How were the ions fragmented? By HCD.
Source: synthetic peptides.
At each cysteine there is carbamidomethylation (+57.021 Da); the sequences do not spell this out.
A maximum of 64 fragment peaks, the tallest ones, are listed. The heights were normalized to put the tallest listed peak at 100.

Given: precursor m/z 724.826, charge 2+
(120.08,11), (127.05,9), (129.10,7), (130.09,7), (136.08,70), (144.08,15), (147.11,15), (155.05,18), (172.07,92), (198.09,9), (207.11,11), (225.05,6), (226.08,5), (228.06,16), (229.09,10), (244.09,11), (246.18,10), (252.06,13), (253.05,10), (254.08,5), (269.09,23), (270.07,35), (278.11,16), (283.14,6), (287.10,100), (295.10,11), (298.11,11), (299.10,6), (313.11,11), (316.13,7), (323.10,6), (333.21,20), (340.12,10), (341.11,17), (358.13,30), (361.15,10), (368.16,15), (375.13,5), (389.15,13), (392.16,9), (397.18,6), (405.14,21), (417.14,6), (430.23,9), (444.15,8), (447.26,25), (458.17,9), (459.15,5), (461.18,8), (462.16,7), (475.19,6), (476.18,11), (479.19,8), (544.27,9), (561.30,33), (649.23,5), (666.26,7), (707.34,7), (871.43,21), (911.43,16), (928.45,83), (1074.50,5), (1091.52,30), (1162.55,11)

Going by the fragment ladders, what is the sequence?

The precursor ion at m/z 724.826 carries charge 2+, so its neutral mass is 1447.637 Da.

y series, read from the C-terminus, beginning at water plus a proton (19.018):
y1 147.11: +128.09 = K
y2 246.18: +99.07 = V
y3 333.21: +87.03 = S
y4 447.26: +114.05 = N
y5 561.30: +114.04 = N
y7 871.43: +310.13 = possibly F + Y (order not shown)
y8 928.45: +57.02 = G
y9 1091.52: +163.07 = Y
y10 1162.55: +71.03 = A
Spacing between the final y ion and MH+: 286.09 = an unresolved gap

b ladder, read from the N-terminal end, beginning with a proton (1.007):
b2 172.07: +171.06 = possibly G + N (order not shown)
b3 287.10: +115.03 = D
b4 358.13: +71.03 = A

Reading, N- to C-terminus: <gap 171.06>DAYG<gap 310.13>NNSVK (unresolved stretches are given as masses).

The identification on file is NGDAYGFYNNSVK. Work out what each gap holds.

171.06: NG, 171.064 by calculation
310.13: FY, 310.132 by calculation
Its calculated mass is 1447.637 Da, and the precursor gives 1447.637.

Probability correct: 0.99
Ions assigned:
mz,ion
120.08,immonium F
129.10,y1-H2O
130.09,y1-NH3
136.08,immonium Y
144.08,a2
147.11,y1
155.05,b2-NH3
172.07,b2
229.09,int NN
244.09,int GDA
246.18,y2
269.09,b3-H2O
270.07,b3-NH3
278.11,int YN
287.10,b3
298.11,int NNS-H2O
316.13,int NNS
333.21,y3
340.12,b4-H2O
341.11,b4-NH3
358.13,b4
368.16,int YGF
392.16,int YNN
430.23,y4-NH3
447.26,y4
479.19,int YNNS
544.27,y5-NH3
561.30,y5
707.34,y6-NH3
871.43,y7
911.43,y8-NH3
928.45,y8
1074.50,y9-NH3
1091.52,y9
1162.55,y10